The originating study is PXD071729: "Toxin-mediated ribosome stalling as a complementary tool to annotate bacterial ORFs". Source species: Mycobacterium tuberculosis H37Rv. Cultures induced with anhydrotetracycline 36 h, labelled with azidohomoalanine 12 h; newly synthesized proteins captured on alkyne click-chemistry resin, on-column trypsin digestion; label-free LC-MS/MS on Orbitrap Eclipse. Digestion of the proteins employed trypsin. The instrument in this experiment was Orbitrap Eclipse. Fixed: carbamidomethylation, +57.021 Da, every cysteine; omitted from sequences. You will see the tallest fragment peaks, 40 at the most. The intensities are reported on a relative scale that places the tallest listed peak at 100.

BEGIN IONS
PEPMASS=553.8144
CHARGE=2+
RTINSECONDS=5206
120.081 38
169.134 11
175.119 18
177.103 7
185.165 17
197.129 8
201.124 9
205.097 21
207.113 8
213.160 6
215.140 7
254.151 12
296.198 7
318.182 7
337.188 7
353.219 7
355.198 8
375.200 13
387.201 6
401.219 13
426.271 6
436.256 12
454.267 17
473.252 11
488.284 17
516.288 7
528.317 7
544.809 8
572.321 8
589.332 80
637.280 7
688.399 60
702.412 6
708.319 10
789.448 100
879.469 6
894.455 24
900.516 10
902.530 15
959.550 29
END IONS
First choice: FGLTVTLAER [very high]
Modified residues: none
Precursor mass error: +1.0 ppm
Intensity explained: 67%
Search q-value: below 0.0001
Protein's organism: Mycobacterium tuberculosis
Assigned peaks:
175.119 y(1)
375.200 y(3)
488.284 y(4)
589.332 y(5)
688.399 y(6)
789.448 y(7)
902.530 y(8)
959.550 y(9)
205.097 b(2)
318.182 b(3)
401.219 b(4)-H2O
177.103 a(2)
544.809 prec-H2O++
197.129 int. LT-H2O
201.124 int. TV
215.140 int. LT
120.081 Imm-F